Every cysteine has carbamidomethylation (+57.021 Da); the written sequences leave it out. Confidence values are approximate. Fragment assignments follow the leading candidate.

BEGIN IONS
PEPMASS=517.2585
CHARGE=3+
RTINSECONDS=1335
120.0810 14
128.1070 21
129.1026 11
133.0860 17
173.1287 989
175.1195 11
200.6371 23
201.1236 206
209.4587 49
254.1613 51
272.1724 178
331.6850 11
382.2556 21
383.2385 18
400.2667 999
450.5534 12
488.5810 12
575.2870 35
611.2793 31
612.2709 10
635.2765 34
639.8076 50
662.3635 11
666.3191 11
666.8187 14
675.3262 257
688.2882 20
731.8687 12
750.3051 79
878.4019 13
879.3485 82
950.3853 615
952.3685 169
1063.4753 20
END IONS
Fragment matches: y3 +PRK at 400.2667, y3(2+) at 200.6371, y5 +FD at 662.3635, y5(2+) at 331.6850, y9(2+) at 575.2870, y10(2+) +E at 639.8076, y11(2+) +A at 675.3262, y11(3+) at 450.5534, y12(2+) +L at 731.8687, b2 +SL at 201.1236, y1-18 at 129.1026, y3-18 at 382.2556, y3-17 at 383.2385, y11-18(2+) at 666.3191, y11-17(2+) at 666.8187, a2 at 173.1287, PR internal at 254.1613, immonium F at 120.0810
Matches:
1. SLAEDRSEFDPRK (99%)
Molecular formula: C65H104N20O24
Monoisotopic mass: 1548.7532 Da
Precursor mass error: +0.3 ppm
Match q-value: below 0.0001
Protein: Fructose-bisphosphate aldolase, plasmid (cbbAP, Q59101)
Position in protein: 291-303
Measured neutral mass: 1548.754 Da
Order not fixed by the main ion series: D5-E8, F9-D10, P11-K13

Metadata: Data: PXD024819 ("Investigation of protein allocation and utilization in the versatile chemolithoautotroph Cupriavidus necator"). The sample was taken from Cupriavidus necator H16. Experimental condition: strain: H16 (DSM 428); genome: GCA_000009285.2; material: whole cells; setting: chemostat steady state; medium: minimal medium, ammonium limitation (fructose carbon source); dilution rate: 0.20 per hour. The proteins were cleaved with trypsin. The measurements used Q Exactive HF as the mass spectrometer and HCD for fragmentation.